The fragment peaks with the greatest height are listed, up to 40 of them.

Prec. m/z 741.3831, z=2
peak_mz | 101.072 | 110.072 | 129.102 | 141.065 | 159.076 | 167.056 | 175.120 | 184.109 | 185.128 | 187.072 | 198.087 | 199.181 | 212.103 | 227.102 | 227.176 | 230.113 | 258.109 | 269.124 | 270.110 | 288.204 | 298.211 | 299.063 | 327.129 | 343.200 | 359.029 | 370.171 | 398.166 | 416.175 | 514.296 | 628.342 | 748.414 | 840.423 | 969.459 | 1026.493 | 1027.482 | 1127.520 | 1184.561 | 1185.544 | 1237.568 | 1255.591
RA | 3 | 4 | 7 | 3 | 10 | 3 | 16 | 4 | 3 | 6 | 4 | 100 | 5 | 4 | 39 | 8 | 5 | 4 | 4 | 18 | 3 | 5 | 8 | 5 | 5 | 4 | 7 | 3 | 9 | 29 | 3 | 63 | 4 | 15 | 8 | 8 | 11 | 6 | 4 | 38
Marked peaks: 199.181 a2, 840.423 y7, 227.176 b2, 1255.591 y12, 628.342 y5, 288.204 y2, 175.120 y1, 1026.493 y9, 1184.561 y11, 159.076 internal GT, 514.296 y4, 230.113 internal AGT, 1127.520 y10, 327.129 internal PDN, 187.072 internal GQ[Deamidated], 212.103 internal NP, 343.200 internal IAGT, 184.109 internal NP-28, 227.102 internal Q[Deamidated]P, 1237.568 y12-18, 969.459 y8, 298.211 b3, 141.065 internal GT-18, 185.128 internal IA
Proposed peptides:
* LIAGTGQ[Deamidated]PDNPELR (prob. 99%)
Modified residues: deamidation on Q7 | Formula: C63H104N18O23 | Precursor mass error: -0.4 ppm | Source protein: peptidylprolyl isomerase (H16_A1514, Q0KBH5) | Residues: 42-55 | Observed mass: 1480.752 Da | Order taken from the database: P8-D9, P11-E12

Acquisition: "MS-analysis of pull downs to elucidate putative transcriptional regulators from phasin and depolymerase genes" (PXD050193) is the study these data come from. Origin (species): Cupriavidus necator H16. The sample: strain: Re2058/pCB113 (derived from H16); material: promoter pull-down eluate from crude protein extract; medium: mineral salts medium with canola oil and urea; treatment: promoter DNA pull-down. The protease used was trypsin. Tandem mass spectra were obtained on Q Exactive HF. Fragments with a clear isotope pattern were recalculated as singly charged ions.